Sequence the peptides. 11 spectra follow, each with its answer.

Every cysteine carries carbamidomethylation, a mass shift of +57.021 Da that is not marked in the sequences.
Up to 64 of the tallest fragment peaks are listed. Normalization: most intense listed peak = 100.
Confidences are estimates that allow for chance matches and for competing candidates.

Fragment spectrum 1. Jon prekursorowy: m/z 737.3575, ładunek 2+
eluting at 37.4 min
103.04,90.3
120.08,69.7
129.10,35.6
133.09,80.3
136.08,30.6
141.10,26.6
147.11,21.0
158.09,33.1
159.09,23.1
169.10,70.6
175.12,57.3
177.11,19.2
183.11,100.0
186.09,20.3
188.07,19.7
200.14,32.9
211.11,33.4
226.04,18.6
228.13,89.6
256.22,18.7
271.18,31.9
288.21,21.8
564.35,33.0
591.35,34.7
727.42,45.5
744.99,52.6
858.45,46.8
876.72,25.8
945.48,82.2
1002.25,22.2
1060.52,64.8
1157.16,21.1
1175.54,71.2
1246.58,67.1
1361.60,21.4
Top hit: LNADDSMYYILR
Match confidence: 99%
Fragment matches:
Imm-Y	136.08
y1-NH3	158.09
y1	175.12
internal NA	186.09
a2	200.14
b2-NH3	211.11
b2	228.13
a3	271.18
y2	288.21
y4	564.35
y5	727.42
y6	858.45
y7	945.48
y8	1060.52
y9	1175.54
y10	1246.58

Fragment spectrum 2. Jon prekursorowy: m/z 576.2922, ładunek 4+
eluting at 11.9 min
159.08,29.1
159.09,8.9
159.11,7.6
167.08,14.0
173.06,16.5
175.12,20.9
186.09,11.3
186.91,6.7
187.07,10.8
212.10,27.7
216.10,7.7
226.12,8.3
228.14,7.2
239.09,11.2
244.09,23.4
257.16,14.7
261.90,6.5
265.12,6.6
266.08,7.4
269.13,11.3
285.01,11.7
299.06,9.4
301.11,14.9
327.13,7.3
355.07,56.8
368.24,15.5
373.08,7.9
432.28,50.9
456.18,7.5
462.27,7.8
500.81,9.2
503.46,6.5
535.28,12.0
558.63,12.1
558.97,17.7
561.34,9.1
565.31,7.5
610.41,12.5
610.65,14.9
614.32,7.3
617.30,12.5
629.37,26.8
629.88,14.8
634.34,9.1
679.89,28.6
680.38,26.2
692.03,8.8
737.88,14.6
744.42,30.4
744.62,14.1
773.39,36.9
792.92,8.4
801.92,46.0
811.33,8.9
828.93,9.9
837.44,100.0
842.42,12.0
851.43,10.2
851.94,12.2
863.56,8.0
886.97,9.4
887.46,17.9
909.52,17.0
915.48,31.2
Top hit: GTADGAGVADETHQEPRPPLRK
Match confidence: 99%
Fragment matches:
b2	159.08
internal DG	173.06
internal GAG	186.09
internal AD	187.07
b3-H2O	212.10
internal AGV	228.14
internal ADG	244.09
internal DGAG	301.11
b4-H2O	327.13
y7 2+	432.28
y14 3+	558.63
y14 3+ isotope	558.97
y5	610.41
y16 3+	610.65
y10 2+	629.37
y17 3+	634.34
y11 2+	679.89
y12 2+	744.42
y13-H2O 2+	792.92
y13 2+	801.92
y14-NH3 2+	828.93
y14 2+	837.44
y7	863.56
y15 2+	886.97
y16 2+	915.48

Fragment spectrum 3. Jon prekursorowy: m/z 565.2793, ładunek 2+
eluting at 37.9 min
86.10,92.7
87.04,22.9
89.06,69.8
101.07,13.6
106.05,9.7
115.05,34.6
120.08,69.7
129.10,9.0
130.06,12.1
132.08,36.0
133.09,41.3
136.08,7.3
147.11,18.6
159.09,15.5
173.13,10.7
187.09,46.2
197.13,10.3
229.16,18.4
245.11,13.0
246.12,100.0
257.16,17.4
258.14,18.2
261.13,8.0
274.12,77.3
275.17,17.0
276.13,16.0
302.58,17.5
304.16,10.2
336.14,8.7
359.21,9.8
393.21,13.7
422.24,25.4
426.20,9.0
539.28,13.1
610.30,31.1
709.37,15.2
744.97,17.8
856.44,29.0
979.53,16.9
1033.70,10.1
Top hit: SWFVGMFQK
Match confidence: 99%
Fragment matches:
Imm-Q	101.07
Imm-F	120.08
y1-H2O	129.10
y1	147.11
Imm-W	159.09
a2	246.12
y2-H2O	257.16
y2-NH3	258.14
b2	274.12
y2	275.17
internal FQ	276.13
internal FVG	304.16
internal GMF	336.14
y3	422.24
y5	610.30
y6	709.37
y7	856.44

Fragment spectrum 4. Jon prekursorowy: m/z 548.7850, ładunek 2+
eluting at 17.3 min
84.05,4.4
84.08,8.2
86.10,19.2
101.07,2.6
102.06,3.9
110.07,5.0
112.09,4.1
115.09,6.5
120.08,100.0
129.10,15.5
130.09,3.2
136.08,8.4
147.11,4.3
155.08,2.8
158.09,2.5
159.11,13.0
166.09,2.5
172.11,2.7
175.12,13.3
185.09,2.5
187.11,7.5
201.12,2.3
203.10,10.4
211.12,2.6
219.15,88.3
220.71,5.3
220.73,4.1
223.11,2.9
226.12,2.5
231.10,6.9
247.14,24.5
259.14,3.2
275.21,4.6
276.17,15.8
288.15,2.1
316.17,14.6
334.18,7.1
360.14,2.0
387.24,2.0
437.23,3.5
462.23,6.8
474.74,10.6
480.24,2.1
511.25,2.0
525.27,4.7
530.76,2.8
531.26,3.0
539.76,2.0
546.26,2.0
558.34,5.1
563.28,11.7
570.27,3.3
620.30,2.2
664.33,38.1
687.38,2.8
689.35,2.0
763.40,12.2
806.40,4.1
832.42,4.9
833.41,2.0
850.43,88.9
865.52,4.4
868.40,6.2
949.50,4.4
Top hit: FVSVTTGETR
Match confidence: 99%
Fragment matches:
Imm-E-H2O	84.05
Imm-E	102.06
Imm-R-NH3	112.09
Imm-F	120.08
y1-NH3	158.09
internal VS-CO	159.11
y1	175.12
internal TT-H2O	185.09
internal VS	187.11
internal VT	201.12
internal TT	203.10
a2	219.15
internal ET	231.10
b2	247.14
y2-NH3	259.14
y2	276.17
internal SVT	288.15
b3-H2O	316.17
b3	334.18
y4	462.23
y5-NH3	546.26
y5	563.28
y6	664.33
y7	763.40
y8-H2O	832.42
y8-NH3	833.41
y8	850.43
y9	949.50

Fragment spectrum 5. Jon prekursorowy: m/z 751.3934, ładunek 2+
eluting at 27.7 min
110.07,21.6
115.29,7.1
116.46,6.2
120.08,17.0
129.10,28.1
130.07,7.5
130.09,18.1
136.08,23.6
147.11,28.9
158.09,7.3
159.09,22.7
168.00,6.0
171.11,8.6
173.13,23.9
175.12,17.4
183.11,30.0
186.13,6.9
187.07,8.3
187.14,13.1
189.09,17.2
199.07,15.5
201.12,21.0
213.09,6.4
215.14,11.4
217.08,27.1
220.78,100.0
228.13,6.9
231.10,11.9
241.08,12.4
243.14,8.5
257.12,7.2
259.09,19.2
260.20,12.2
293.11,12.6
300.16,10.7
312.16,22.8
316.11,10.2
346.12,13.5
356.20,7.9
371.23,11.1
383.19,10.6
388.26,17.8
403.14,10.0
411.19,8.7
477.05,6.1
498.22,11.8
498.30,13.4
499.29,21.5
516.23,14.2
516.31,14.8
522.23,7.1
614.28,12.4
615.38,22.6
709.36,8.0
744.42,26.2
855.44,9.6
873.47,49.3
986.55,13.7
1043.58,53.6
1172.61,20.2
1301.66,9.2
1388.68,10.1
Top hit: LSEEGLEEVQQLK
Match confidence: 99%
Fragment matches:
y1-H2O	129.10
y1-NH3	130.09
y1	147.11
internal GL	171.11
a2	173.13
b2-H2O	183.11
internal EG	187.07
internal SE-CO	189.09
internal SE-H2O	199.07
b2	201.12
internal LE-CO	215.14
internal SE	217.08
internal VQ	228.13
internal EE-CO	231.10
internal EE-H2O	241.08
internal LE	243.14
internal QQ	257.12
internal EE	259.09
y2	260.20
internal EGL	300.16
b3-H2O	312.16
internal EEG	316.11
internal SEE	346.12
internal VQQ	356.20
y3-NH3	371.23
y3	388.26
internal SEEG	403.14
b5-H2O	498.22
y4-H2O	498.30
y4-NH3	499.29
b5	516.23
y4	516.31
y5	615.38
y6	744.42
y7	873.47
y8	986.55
y9	1043.58
y10	1172.61
y11	1301.66
y12	1388.68

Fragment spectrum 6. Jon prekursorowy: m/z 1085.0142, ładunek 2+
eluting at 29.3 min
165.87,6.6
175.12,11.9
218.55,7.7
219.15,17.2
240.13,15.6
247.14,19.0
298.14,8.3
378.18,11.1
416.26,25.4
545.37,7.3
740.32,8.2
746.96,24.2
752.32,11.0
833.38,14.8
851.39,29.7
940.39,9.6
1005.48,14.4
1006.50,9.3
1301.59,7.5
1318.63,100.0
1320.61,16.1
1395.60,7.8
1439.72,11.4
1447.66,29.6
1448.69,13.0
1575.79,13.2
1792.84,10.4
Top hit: VFMSEKEPTDETMLDLQR
Match confidence: 90%
Fragment matches:
y1	175.12
a2	219.15
b2	247.14
b3	378.18
y3	416.26
b7-H2O	833.38
b7	851.39
y11-NH3	1301.59
y11	1318.63
y12	1447.66
y13	1575.79

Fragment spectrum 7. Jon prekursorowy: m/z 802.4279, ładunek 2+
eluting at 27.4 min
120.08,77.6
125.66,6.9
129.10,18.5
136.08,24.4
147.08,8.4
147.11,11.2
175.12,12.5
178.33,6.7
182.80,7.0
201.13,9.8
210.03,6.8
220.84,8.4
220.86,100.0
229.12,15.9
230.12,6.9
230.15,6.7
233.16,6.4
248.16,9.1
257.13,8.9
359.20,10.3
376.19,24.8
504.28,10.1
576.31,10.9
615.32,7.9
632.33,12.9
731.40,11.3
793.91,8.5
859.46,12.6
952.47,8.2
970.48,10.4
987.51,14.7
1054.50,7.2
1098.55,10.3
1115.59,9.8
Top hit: LDFLQQQVQQQTK
Match confidence: 99%
Fragment matches:
Imm-F	120.08
y1-H2O	129.10
y1	147.11
a2	201.13
b2	229.12
y2-H2O	230.15
y2	248.16
internal QQ	257.13
y3-NH3	359.20
b3	376.19
y4	504.28
y5-NH3	615.32
y5	632.33
y6	731.40
prec-NH3 2+	793.91
y7	859.46
y8-NH3	970.48
y8	987.51
y9-NH3	1098.55
y9	1115.59

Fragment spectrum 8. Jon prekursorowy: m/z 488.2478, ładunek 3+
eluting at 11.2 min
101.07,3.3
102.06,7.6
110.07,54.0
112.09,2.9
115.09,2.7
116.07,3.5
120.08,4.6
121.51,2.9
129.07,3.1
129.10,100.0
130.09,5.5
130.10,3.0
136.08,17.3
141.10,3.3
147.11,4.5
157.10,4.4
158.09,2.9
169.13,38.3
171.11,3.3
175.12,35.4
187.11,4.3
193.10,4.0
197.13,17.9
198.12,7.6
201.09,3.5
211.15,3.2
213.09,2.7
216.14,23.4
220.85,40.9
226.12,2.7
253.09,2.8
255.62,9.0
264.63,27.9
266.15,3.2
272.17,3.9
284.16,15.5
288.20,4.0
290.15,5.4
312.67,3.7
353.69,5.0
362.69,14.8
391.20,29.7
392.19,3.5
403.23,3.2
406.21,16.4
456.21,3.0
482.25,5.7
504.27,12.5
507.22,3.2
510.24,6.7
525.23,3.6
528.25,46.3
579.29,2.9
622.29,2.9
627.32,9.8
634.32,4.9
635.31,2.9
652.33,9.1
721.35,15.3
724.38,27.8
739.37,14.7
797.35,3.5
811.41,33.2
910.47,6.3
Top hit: [Gln->pyro-Glu]-QESKPVSPVHTDR
Match confidence: 99%
Fragment matches:
Imm-Q	101.07
Imm-E	102.06
Imm-H	110.07
Imm-R-NH3	112.09
y1-NH3	158.09
internal PV-CO	169.13
y1	175.12
internal VS	187.11
internal PV	197.13
internal SK-H2O	198.12
a2	213.09
internal SK	216.14
y4-H2O 2+	255.62
y4 2+	264.63
internal PVS-H2O	266.15
internal PVS	284.16
y2	290.15
y6-H2O 2+	353.69
y6 2+	362.69
y3	391.20
y7 2+	406.21
b4	456.21
prec-H2O 3+	482.25
y9 2+	504.27
y4-H2O	510.24
y4	528.25
y5	627.32
b6-H2O	634.32
b6-NH3	635.31
b6	652.33
b7-H2O	721.35
y6	724.38
b7	739.37
y7	811.41
y8	910.47

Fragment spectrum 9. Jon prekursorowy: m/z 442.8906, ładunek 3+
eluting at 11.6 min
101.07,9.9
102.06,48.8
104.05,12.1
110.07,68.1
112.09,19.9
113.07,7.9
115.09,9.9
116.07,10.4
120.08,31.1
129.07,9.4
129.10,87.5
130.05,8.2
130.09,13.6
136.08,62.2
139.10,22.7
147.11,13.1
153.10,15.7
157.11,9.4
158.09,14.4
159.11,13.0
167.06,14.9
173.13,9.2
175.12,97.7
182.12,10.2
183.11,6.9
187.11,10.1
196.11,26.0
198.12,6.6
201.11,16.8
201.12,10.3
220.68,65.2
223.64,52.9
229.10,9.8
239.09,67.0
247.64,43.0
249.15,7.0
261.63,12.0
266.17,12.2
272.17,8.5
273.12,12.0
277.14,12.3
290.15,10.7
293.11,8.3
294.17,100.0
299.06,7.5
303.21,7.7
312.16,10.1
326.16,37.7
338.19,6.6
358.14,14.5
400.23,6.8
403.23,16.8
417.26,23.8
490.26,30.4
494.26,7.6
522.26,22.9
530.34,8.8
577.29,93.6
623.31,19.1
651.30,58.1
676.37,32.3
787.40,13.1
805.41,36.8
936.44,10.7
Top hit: RHPMEVSSLDR
Match confidence: 99%
Fragment matches:
Imm-E	102.06
Imm-M	104.05
Imm-H	110.07
Imm-R-NH3	112.09
y1-H2O	157.11
y1-NH3	158.09
internal SL-CO	173.13
y1	175.12
internal SL-H2O	183.11
b3-H2O 2+	187.11
b3 2+	196.11
internal PM-CO	201.11
internal SL	201.12
internal PM	229.10
b4 2+	261.63
a2	266.17
y2-NH3	273.12
b2-NH3	277.14
y2	290.15
b2	294.17
b5 2+	326.16
internal PME	358.14
y3	403.23
y4	490.26
a4	494.26
b4	522.26
y5	577.29
a5	623.31
b5	651.30
y6	676.37
y7-H2O	787.40
y7	805.41
y8	936.44

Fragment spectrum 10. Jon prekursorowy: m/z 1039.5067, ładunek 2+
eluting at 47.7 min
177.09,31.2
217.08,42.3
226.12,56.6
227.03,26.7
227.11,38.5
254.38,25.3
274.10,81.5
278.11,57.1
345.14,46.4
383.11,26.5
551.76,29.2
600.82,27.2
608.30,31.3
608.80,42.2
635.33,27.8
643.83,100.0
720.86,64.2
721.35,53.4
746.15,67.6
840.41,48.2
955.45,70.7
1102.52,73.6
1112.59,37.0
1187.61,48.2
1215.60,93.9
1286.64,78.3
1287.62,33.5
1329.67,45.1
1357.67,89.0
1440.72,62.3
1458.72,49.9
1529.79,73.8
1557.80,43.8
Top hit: SRPGDVLDDFLAATVSEGASA
Match confidence: 90%
Fragment matches:
y2	177.09
internal SE	217.08
b2-NH3	227.11
internal SEG	274.10
internal SEGA	345.14
b10 2+	551.76
b11 2+	608.30
b11 2+ isotope	608.80
b12 2+	643.83
b14-H2O 2+	720.86
b14-NH3 2+	721.35
b8	840.41
b9	955.45
b10	1102.52
a11	1187.61
b11	1215.60
b12	1286.64
b13	1357.67
b14-H2O	1440.72
b14	1458.72
a15	1529.79
b15	1557.80

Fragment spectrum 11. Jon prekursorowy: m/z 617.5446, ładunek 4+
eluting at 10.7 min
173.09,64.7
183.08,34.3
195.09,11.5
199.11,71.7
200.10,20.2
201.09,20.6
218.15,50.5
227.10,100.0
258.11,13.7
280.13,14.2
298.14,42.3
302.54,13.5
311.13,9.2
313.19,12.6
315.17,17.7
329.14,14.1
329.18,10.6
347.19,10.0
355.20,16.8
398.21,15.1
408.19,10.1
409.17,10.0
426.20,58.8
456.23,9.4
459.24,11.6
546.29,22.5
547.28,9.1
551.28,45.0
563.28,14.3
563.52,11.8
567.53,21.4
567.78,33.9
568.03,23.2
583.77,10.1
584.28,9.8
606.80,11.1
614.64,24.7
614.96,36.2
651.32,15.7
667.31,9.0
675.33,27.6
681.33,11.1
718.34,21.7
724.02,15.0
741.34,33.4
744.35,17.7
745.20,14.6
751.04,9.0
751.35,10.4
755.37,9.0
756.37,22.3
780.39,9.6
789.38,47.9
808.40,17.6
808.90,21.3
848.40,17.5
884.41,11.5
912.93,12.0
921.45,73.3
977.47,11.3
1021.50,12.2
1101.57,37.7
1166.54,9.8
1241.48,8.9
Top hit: EAPEAQPEKQEEPSKNEAQEAK
Match confidence: 99%
Fragment matches:
a2	173.09
b2-H2O	183.08
internal PE-CO	199.11
internal AQ	200.10
b2	201.09
y2	218.15
internal PE	227.10
internal QE	258.11
b3-H2O	280.13
b3	298.14
internal EAQ-H2O	311.13
internal PSK	313.19
internal EAQ	329.14
y3-H2O	329.18
y3	347.19
internal PEK	355.20
b4-H2O	409.17
internal PEAQ	426.20
y8 2+	459.24
y5	546.29
y10 2+	551.28
y20 4+	567.53
y20 4+ isotope	567.78
y20 4+ 2nd isotope	568.03
y11-H2O 2+	606.80
y16 3+	614.64
y6	675.33
y19 3+	724.02
internal PEKQEE	741.34
y13 2+	744.35
y20 3+	756.37
y7	789.38
y14 2+	808.40
y14 2+ isotope	808.90
y16-NH3 2+	912.93
y16 2+	921.45
y10	1101.57

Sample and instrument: The biological material was derived from Toxoplasma gondii RH. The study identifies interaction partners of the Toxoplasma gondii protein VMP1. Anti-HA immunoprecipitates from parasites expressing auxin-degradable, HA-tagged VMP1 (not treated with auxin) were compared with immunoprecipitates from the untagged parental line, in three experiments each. Sample conditions: strain: RH TIR1; material: tachyzoites grown in human foreskin fibroblasts; genotype: parental (RHTIR1); treatment: no auxin (IAA); time: 48 h post-infection; extract: anti-HA immunoprecipitate. Digestion was done with trypsin. The instrument in this experiment was Q Exactive HF; ions were fragmented by HCD.